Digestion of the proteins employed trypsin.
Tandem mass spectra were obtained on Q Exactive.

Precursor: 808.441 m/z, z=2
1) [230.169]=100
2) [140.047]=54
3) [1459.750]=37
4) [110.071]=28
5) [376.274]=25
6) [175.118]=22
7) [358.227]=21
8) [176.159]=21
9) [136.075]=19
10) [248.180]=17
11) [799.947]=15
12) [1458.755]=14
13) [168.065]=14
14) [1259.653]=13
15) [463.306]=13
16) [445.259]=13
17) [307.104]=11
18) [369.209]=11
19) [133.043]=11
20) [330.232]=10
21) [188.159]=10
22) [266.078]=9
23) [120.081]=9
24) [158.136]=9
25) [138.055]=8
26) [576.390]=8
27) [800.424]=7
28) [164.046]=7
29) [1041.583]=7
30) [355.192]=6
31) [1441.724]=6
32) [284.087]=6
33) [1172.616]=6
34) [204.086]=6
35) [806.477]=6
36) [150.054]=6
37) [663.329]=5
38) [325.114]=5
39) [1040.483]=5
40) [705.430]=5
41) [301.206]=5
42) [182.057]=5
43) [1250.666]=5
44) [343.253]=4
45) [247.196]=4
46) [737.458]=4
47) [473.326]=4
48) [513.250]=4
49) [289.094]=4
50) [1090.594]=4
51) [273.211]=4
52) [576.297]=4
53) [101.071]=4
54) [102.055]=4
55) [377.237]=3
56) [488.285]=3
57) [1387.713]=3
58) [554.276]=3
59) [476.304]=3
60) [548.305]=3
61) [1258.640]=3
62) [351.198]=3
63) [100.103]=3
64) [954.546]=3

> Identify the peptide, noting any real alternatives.
(tmt)-QSMSFTELSK(tmt)
Certainty: 99%

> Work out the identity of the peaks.
376.274: y1, 463.306: y2, 576.390: y3, 705.430: y4, 806.477: y5, 1258.640: y9, 358.227: b1, 445.259: b2, 576.297: b3, 663.329: b4, 1040.483: b7, 330.232: a1, 548.305: a3, 101.071: imm Q, 102.055: imm E, 120.081: imm F, 230.169: intact tag

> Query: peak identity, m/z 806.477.
The ion observed at m/z 806.477 is y5. It represents the last 5 residues (TELSK), charge 1+.